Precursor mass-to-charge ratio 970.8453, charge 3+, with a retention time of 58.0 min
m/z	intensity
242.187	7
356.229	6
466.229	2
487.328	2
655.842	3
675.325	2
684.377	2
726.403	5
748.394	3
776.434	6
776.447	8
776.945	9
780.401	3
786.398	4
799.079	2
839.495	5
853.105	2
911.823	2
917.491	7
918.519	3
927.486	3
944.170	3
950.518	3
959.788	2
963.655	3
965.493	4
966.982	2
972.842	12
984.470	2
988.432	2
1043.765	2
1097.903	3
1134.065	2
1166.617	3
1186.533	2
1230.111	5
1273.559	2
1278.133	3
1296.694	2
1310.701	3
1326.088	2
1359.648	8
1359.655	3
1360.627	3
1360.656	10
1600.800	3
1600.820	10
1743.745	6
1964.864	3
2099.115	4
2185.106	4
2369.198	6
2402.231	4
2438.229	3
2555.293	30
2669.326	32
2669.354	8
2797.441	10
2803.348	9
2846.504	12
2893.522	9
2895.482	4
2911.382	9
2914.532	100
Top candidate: IKNPSSVLNLEDLKPGVYMLEFTM[Oxidation]R
Assignment confidence: toss-up
Lower-ranked matches: IKNPSSVLNLEDLKPGVYM[Oxidation]LEFTMR - long shot
The peaks do not settle the modification site.
Protein match: T9SS C-terminal target domain-containing protein (D1632_04240, A0A3M7LG79)
Interpreted peaks (first sequence): 242.187 [b2], 356.229 [b3], 655.842 [b12++], 726.403 [b7], 748.394 [y6-CH4SO], 776.447 [b14++], 776.945 [b14++ isotope], 839.495 [b8], 1134.065 [y19-NH3++], 1278.133 [y22++], 1310.701 [b12], 1359.648 [y11], 1360.656 [y11 isotope], 1600.820 [y13], 2099.115 [b19], 2185.106 [y18], 2555.293 [y22], 2669.326 [y23], 2797.441 [y24]

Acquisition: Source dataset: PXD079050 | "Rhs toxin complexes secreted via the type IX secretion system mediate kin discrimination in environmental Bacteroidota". Organism: Chryseobacterium nematophagum. Proteolysis: trypsin. For these measurements the instrument was timsTOF HT.